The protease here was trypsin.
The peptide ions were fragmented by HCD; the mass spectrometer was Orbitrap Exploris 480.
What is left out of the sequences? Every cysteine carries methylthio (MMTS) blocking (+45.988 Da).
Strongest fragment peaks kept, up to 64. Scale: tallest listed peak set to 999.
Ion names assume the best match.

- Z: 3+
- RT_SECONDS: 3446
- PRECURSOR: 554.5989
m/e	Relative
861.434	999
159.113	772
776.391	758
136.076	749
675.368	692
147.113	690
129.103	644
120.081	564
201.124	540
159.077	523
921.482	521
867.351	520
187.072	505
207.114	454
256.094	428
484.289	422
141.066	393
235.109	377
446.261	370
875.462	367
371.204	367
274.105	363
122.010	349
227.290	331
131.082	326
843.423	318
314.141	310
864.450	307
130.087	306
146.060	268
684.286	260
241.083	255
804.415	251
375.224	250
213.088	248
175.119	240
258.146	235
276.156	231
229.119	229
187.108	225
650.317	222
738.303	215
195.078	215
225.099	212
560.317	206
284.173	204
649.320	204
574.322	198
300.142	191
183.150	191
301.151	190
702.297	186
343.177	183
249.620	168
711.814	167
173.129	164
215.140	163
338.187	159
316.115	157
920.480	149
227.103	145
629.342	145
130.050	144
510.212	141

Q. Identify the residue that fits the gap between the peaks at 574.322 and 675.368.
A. Gap of 101.046 observed, consistent with residue mass 101.048 for threonine (T).

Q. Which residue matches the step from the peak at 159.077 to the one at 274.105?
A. A difference of 115.028 is observed; it matches aspartate (D), residue mass 115.027.

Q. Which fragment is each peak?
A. 129.10: y1-H2O, 130.09: y1-NH3, 131.08: a2, 141.07: b2-H2O, 147.11: y1, 159.08: b2, 256.09: b3-H2O, 258.15: y2-H2O, 274.11: b3, 276.16: y2, 301.15: int TQA, 316.12: int EGE, 338.19: y6 2+, 375.22: y3, 446.26: y4, 574.32: y5, 675.37: y6, 684.29: b7-H2O, 702.30: b7, 804.42: y7, 843.42: y8-H2O, 861.43: y8

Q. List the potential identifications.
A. {"GTDLEGEVGETQAVEK": "99%"}

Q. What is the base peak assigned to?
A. It is y8 at m/z 861.434: the last 8 residues (GETQAVEK), charge 1+.

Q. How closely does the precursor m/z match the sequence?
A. The expected m/z is 554.6003, making the error -2.6 ppm.

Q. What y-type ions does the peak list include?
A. y1, y2, y3, y4, y5, y6, y7 and y8.

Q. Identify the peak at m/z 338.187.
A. Peak m/z 338.187 -> y6 2+: the last 6 residues (TQAVEK), charge 2+.